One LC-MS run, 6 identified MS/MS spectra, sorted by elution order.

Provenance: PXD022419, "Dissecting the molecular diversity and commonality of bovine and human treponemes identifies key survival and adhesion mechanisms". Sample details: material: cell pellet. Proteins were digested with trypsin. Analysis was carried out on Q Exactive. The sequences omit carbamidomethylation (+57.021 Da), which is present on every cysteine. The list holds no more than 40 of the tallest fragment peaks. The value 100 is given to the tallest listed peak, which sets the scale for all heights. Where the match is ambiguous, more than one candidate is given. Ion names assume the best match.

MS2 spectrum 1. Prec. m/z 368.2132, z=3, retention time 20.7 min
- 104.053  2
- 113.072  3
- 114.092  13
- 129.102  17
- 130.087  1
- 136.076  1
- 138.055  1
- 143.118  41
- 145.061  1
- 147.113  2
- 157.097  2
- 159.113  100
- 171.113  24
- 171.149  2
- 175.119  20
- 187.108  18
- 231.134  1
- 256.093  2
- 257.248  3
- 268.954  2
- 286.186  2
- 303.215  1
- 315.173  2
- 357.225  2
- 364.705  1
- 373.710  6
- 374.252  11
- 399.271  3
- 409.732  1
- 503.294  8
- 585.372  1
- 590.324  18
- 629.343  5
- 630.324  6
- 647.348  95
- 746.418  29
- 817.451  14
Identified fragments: 129.102 -> internal VG-28, 143.118 -> internal VA-28, 145.061 -> internal GS, 157.097 -> internal VG, 159.113 -> a2, 171.113 -> internal VA, 175.119 -> y1, 187.108 -> b2, 286.186 -> y2-17, 303.215 -> y2, 315.173 -> y6-18^2+, 357.225 -> y3-17, 364.705 -> y7-18^2+, 373.710 -> y7^2+, 374.252 -> y3, 503.294 -> y4, 590.324 -> y5, 629.343 -> y6-18, 630.324 -> y6-17, 647.348 -> y6, 746.418 -> y7, 817.451 -> y8
Interpretation: SVVAVGSEAKR
Confidence: 0.99
PTMs: none; Chemical formula: C46H83N15O16

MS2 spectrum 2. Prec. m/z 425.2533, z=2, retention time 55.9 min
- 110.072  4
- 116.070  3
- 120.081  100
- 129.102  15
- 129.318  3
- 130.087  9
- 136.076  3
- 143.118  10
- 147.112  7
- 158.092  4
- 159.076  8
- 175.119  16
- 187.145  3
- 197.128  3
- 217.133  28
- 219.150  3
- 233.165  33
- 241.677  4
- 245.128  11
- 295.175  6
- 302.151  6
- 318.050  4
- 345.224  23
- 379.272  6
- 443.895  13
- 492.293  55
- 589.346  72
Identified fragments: 120.081 -> imm F, 158.092 -> y1-17, 175.119 -> y1, 217.133 -> internal PF-28, 233.165 -> a2, 245.128 -> internal PF, 295.175 -> y5^2+, 302.151 -> internal PFG, 345.224 -> y3, 492.293 -> y4, 589.346 -> y5
Interpretation: FIPFGIR
Confidence: 0.95
PTMs: none; Chemical formula: C43H64N10O8

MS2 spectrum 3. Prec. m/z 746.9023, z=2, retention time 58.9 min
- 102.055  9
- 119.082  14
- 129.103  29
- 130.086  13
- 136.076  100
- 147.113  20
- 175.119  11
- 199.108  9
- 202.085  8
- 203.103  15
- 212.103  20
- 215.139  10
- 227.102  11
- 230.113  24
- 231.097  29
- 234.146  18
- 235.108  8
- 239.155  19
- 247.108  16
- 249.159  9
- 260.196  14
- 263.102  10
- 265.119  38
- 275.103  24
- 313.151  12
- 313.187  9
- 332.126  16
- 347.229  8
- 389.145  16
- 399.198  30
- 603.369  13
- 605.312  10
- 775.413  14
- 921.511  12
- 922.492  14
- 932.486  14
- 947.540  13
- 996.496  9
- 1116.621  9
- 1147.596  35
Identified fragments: 175.119 -> y1, 313.187 -> b3, 996.496 -> y8, 1116.621 -> y10-64
Interpretation: AQLALSM[+15.9949]FVNQVR
Confidence: 0.90
PTMs: oxidation on M7; Chemical formula: C65H109N19O19S

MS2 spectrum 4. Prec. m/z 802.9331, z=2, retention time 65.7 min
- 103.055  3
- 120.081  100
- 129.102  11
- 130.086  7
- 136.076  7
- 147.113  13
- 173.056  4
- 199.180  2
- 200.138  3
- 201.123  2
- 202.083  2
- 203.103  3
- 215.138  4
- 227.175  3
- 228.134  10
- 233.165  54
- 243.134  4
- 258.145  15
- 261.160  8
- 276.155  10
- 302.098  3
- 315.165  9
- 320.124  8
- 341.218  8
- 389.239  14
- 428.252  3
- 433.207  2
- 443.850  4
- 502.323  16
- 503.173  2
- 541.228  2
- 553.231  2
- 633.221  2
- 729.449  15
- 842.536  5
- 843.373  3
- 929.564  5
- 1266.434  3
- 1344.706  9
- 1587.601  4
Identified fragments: 120.081 -> imm F, 129.102 -> y1-18, 130.086 -> y1-17, 147.113 -> y1, 173.056 -> internal GD, 199.180 -> internal II-28, 200.138 -> internal IN-28, 201.123 -> internal SI, 202.083 -> internal NS, 215.138 -> internal LE-28, 227.175 -> internal II, 228.134 -> internal IN, 233.165 -> a2, 243.134 -> internal LE, 258.145 -> y2-18, 261.160 -> b2, 276.155 -> y2, 302.098 -> internal GDE, 315.165 -> internal NSI, 320.124 -> internal FGD, 341.218 -> internal INI, 389.239 -> y3, 428.252 -> internal SINI, 433.207 -> b4, 502.323 -> y4, 729.449 -> y6, 842.536 -> y7, 929.564 -> y8, 1344.706 -> y12
Interpretation: IFGDENSINIILEK
Confidence: 0.99
PTMs: none; Chemical formula: C72H117N17O24

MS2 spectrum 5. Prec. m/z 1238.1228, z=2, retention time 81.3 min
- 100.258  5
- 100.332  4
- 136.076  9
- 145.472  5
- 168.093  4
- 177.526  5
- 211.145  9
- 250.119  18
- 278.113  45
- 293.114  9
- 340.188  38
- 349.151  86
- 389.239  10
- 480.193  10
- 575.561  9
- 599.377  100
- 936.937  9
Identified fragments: 136.076 -> imm Y, 211.145 -> internal PL, 250.119 -> a2, 278.113 -> b2, 293.114 -> internal EY, 340.188 -> internal PLE, 349.151 -> b3, 389.239 -> y3, 480.193 -> b4, 599.377 -> y5
Interpretation: NYAMLLDTASLEYEYVPLELK
Confidence: 0.90
PTMs: none; Chemical formula: C114H175N23O36S

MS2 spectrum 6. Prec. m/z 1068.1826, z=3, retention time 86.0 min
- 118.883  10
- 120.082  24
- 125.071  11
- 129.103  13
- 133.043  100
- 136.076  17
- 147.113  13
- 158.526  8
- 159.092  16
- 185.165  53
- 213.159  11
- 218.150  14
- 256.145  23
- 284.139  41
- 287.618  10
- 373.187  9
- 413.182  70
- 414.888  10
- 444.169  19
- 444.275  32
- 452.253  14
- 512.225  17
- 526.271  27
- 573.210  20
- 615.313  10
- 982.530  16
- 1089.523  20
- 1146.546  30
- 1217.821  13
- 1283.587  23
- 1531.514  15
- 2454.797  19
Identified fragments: 120.082 -> imm F, 129.103 -> y1-18, 133.043 -> imm C(cam), 136.076 -> imm Y, 147.113 -> y1, 159.092 -> imm W, 185.165 -> a2, 213.159 -> b2, 218.150 -> y2, 373.187 -> b3, 413.182 -> internal PWE, 444.169 -> internal CPW, 452.253 -> y4, 573.210 -> internal CPWE, 615.313 -> y5, 1089.523 -> y11, 1146.546 -> y12, 1283.587 -> y13
Interpretation: IVCPWEIYEALAEM[+15.9949]VVHGSASGTAYSFAK
Confidence: 0.90
PTMs: oxidation on M14; Chemical formula: C145H216N34O44S2